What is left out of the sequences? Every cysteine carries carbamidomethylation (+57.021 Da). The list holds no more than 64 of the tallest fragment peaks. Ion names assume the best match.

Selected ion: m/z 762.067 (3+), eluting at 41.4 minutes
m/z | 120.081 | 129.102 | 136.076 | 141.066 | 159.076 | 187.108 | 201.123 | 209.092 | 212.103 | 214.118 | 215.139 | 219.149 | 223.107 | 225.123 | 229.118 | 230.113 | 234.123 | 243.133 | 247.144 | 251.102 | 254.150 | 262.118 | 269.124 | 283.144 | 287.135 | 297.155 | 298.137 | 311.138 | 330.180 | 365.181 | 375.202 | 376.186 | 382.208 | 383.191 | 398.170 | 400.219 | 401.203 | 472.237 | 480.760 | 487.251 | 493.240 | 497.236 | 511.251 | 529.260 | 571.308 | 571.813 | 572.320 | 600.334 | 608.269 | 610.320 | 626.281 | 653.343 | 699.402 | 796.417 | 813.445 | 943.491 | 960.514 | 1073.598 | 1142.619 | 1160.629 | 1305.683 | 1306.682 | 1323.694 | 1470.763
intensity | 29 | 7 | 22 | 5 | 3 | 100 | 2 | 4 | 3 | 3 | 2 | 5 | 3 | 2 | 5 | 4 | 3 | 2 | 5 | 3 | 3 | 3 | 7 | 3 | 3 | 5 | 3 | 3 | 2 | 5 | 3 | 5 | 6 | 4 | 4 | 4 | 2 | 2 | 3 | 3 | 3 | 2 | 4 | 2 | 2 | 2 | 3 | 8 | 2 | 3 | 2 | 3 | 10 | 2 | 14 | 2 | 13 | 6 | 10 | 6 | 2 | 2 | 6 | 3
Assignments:
187.108  y2 +PA
487.251  b5
600.334  b6 +L
699.402  b7 +V
813.445  b8 +N
960.514  b9 +F
480.760  b9^2
1073.598  b10 +L
1160.629  b11 +S
1323.694  b12 +Y
1470.763  b13 +F
297.155  y3-H2O
298.137  y3-NH3
120.081  b3-H2O^2
796.417  b8-NH3
943.491  b9-NH3
1142.619  b11-H2O
571.813  b11-H2O^2
1305.683  b12-H2O
653.343  b12-H2O^2
141.066  int GT-H2O
159.076  int GT
201.123  int LS
212.103  int TQ-H2O
214.118  int VN
215.139  int EL-CO
219.149  int FV-CO
223.107  int SY-CO
225.123  int EL-H2O
229.118  int VE
230.113  int TQ
234.123  int NF-CO
243.133  int EL
247.144  int FV
251.102  int SY
262.118  int NF
269.124  int GTQ-H2O
283.144  int YF-CO
287.135  int GTQ
311.138  int YF
375.202  int NFL
376.186  int FVE
398.170  int SYF
400.219  int LGTQ
401.203  int GTEL
497.236  int SYFV
511.251  int FLSY
136.076  imm. Y
1306.682  b12-H2O iso1
Possible peptides:
#1 KAGTELVNFLSYFVELGTQPA [0.99]
Modified residues: none
Monoisotopic mass: 2283.1787 Da
Matched intensity: 87%
Cleavages seen: 10 of 20
Protein: Apolipoprotein A-II (APOA2, P02652)
Protein positions: 78-98
Organism: Homo sapiens

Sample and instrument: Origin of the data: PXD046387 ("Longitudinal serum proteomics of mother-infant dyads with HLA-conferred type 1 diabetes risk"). In terms of species, the sample is from Homo sapiens. Proteins were digested with trypsin. For these measurements the instrument was Q Exactive HF and fragmentation was done by HCD.